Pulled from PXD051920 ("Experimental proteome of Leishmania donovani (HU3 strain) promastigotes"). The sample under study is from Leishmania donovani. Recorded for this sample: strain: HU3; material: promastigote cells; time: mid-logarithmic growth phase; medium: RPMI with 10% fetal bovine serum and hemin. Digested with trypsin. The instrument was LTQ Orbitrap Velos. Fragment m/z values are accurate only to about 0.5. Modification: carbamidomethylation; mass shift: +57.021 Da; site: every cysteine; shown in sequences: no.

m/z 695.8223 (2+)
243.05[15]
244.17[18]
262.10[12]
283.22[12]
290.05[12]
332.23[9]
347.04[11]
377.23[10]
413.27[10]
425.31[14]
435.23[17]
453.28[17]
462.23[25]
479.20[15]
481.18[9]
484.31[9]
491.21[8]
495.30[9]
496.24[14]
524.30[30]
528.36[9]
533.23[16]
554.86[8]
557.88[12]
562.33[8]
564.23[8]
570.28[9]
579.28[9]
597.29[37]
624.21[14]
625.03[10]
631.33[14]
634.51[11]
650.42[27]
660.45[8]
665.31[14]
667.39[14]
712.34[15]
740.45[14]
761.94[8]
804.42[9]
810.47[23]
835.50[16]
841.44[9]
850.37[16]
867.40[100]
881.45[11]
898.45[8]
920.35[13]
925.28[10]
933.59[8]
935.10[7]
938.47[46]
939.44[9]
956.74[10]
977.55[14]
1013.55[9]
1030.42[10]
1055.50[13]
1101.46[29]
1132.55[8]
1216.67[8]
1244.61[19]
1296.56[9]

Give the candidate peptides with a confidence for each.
{"AAFYAGNYADAEK": 0.99}

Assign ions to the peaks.
a3 = 262.10; b3 = 290.05; a4 or y8-H2O^2 = 425.31; b4-H2O = 435.23; b4 = 453.28; y4 = 462.23; a5 = 496.24; b5 = 524.30; y5 = 533.23; b6-NH3 = 564.23; y12^2 = 660.45; a7 = 667.39; y7 = 810.47; b8-NH3 = 841.44; y8-NH3 = 850.37; y8 = 867.40; y9 = 938.47; y9+i = 939.44; y10 = 1101.46; b12 = 1244.61

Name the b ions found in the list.
b3, b4, b5 and b12.